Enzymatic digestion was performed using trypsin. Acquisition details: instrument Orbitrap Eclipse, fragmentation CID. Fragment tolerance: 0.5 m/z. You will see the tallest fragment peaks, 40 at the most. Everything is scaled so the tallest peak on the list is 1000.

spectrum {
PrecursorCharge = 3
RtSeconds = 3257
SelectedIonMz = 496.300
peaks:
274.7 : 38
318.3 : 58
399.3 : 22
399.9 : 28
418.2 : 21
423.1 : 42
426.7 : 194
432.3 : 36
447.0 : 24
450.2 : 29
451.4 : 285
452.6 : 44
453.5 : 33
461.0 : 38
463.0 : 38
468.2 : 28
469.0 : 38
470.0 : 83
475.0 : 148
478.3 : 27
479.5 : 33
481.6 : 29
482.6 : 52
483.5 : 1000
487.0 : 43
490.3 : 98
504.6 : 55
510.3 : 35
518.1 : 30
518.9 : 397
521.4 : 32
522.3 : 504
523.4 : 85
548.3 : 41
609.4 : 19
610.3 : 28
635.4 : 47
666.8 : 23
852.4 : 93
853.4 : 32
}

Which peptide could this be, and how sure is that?
(+304.21)-FTGNQIAK(+304.21)
Chance of being right: 99%

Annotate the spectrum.
318.3 -> y3++, 426.7 -> b5++, 451.4 -> y1, 483.5 -> b6++, 490.3 -> precursor-H2O+++, 518.9 -> b7++, 522.3 -> y2, 523.4 -> y2 iso1, 610.3 -> b3, 635.4 -> y3, 852.4 -> b5, 853.4 -> b5 iso1